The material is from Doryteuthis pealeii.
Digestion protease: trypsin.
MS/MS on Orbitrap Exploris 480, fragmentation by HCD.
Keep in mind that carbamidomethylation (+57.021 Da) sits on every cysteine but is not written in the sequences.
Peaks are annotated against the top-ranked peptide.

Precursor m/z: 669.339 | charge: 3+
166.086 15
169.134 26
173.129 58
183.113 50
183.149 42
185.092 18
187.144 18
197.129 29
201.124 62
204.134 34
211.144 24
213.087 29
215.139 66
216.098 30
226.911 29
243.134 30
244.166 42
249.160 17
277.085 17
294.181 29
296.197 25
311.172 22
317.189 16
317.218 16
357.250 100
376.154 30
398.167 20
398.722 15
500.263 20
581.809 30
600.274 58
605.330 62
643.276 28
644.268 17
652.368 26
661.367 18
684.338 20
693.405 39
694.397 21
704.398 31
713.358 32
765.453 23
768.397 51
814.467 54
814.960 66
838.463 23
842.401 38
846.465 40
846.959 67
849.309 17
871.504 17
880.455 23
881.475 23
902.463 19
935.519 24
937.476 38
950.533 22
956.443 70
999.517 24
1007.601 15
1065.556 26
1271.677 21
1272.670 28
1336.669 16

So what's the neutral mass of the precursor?
2004.995 Da, obtained as 3 × (m/z − 1.00728).

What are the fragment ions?
244.166	y2
600.274	b5
684.338	y5
713.358	b6
842.401	b7
880.455	y7
937.476	y8
956.443	b8

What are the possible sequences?
ERQADIENLGPVNYYPK, almost certain, 99%

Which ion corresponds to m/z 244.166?
The peak at m/z 244.166 is the ion y2, which here means the last 2 residues (PK), charge 1+.

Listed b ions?
b5, b6, b7 and b8.

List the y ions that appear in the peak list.
y2, y5, y7 and y8.

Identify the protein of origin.
Na+/K+ ATPase beta subunit (A4LAB0), residues 222 to 238.